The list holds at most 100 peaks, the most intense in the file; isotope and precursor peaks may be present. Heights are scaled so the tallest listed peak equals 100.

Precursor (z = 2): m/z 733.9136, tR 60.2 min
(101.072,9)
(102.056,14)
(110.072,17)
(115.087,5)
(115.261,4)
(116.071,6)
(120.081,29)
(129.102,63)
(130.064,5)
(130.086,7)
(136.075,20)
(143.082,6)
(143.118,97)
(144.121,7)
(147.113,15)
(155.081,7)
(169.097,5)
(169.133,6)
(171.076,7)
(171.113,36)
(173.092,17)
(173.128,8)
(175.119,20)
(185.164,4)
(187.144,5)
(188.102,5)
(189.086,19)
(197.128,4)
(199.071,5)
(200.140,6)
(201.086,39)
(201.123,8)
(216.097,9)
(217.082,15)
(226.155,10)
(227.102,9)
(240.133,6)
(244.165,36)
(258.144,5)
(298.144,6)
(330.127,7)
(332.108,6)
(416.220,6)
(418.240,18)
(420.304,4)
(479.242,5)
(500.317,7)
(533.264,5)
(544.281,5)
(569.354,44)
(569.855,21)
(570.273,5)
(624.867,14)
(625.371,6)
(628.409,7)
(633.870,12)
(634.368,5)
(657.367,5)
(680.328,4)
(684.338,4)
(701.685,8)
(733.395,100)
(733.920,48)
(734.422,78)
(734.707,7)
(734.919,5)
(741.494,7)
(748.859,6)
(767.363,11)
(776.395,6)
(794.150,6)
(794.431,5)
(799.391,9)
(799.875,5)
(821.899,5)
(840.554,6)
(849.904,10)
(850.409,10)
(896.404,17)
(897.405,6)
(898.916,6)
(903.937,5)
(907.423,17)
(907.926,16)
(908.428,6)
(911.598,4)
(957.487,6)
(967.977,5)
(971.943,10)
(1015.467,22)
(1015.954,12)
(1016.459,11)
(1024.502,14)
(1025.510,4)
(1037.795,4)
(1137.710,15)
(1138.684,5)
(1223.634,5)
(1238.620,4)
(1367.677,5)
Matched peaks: Imm-E (102.056); y1-18 (129.102); y1-17 (130.086); y1 (147.113); a2 (173.092); b2 (201.086); y2-18 (226.155); y2 (244.165); b3 (330.127); y5 (500.317); y11^2+ (569.354); y11^2+ 13C (569.855); y12-18^2+ (624.867); y12-18^2+ 13C (625.371); y6 (628.409); y12^2+ (633.870); y12^2+ 13C (634.368); y7 (741.494); y8 (840.554); y9 (911.598); y11 (1137.710)
Peptide: AEEPEAVLKGAKPK
Confidence: 0.99
Molecular formula: C65H111N17O21 | Monoisotopic mass: 1465.8140 Da | Precursor error: -1.0 ppm | Matched intensity: 27% | Bonds covered: 9 of 13 | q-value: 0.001 | Protein: Fatty acid synthase (FASN, P49327) | Residues: 1858-1871 | Protein's organism: Homo sapiens | Measured neutral mass: 1465.813 Da | Peptide ends: one end was not made by the enzyme | Residues the ladder does not order: A1-E2, P4-E5, G10-K12

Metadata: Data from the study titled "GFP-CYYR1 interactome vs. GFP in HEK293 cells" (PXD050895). Source species: Homo sapiens. The sample: strain: HEK293; material: cell lysate; extract: GFP-Trap affinity pull-down. For digestion, trypsin was used. Note that the data were acquired on Q Exactive HF-X with HCD fragmentation.